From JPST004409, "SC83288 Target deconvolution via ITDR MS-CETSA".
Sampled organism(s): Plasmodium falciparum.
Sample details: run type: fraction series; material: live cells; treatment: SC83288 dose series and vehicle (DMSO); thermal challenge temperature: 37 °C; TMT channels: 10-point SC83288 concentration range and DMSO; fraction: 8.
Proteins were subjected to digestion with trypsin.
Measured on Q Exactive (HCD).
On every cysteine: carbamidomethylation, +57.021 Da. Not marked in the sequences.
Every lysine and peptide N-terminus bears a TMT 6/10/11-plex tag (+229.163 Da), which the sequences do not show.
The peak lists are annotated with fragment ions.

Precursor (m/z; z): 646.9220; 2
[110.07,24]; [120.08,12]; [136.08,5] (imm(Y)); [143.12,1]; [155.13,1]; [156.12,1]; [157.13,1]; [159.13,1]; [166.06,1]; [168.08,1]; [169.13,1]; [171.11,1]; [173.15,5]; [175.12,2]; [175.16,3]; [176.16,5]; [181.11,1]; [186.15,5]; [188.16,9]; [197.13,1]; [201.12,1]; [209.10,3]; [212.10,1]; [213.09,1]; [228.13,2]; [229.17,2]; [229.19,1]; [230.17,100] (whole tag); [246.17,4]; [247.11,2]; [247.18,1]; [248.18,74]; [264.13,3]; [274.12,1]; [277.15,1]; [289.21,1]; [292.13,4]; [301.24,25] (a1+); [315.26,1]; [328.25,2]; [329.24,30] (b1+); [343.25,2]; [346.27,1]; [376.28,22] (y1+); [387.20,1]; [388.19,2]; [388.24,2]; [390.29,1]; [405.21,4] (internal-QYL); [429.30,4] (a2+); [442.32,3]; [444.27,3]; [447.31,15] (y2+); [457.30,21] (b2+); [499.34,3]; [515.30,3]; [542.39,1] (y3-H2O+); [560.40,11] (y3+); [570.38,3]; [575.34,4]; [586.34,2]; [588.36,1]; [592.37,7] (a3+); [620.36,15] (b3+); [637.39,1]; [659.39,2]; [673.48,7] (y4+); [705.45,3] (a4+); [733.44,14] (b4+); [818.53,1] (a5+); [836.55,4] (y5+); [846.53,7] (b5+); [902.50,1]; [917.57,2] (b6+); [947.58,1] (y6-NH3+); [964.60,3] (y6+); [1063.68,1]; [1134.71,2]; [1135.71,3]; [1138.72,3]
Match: VQYLLAK
Confidence in the match: firm
Formula: C56[13C]8H107N11[15N]2O14
Precursor mass error: +1.9 ppm
Bonds covered: 6 of 6
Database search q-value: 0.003
Source protein: 40S ribosomal protein S9, putative (PF3D7_0520000, Q8I3R0)
Residues: 45-51
Protein's organism: Plasmodium falciparum
Order not fixed by the main ion series: none